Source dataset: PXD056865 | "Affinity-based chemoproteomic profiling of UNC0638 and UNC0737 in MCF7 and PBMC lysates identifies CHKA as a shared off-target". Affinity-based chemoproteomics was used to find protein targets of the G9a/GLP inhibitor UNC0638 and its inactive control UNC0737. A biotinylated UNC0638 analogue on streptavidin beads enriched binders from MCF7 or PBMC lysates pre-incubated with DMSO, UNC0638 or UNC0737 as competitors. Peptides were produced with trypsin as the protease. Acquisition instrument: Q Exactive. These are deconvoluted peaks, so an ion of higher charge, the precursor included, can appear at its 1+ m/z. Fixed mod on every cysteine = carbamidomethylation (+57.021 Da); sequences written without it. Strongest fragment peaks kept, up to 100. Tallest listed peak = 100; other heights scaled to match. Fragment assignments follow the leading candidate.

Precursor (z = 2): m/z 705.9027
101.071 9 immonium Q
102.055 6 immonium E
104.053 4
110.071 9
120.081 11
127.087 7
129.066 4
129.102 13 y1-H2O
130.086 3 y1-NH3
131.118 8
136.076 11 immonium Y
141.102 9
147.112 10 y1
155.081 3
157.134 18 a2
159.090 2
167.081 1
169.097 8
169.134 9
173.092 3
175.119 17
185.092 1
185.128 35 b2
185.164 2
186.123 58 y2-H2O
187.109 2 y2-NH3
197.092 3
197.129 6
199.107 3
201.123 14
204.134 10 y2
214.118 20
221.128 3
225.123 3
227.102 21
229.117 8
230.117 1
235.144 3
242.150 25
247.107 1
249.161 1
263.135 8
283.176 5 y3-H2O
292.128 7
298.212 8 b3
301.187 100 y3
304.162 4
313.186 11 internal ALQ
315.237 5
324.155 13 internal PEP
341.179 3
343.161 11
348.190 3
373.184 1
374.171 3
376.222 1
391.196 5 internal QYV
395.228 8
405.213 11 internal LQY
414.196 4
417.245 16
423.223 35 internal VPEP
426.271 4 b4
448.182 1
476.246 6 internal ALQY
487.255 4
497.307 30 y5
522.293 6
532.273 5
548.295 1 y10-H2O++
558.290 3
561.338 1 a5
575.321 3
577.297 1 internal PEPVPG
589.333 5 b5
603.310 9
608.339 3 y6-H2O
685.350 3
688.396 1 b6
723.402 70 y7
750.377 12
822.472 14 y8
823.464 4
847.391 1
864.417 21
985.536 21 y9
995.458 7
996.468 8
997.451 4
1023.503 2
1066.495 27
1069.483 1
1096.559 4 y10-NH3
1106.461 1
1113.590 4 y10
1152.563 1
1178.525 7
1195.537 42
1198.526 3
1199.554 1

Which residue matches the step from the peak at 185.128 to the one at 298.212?
A difference of 113.084 is observed; it matches leucine or isoleucine (L/I), residue mass 113.084.

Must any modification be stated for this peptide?
No modifications to list.

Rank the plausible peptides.
LALQYVPEPVPGK [99%]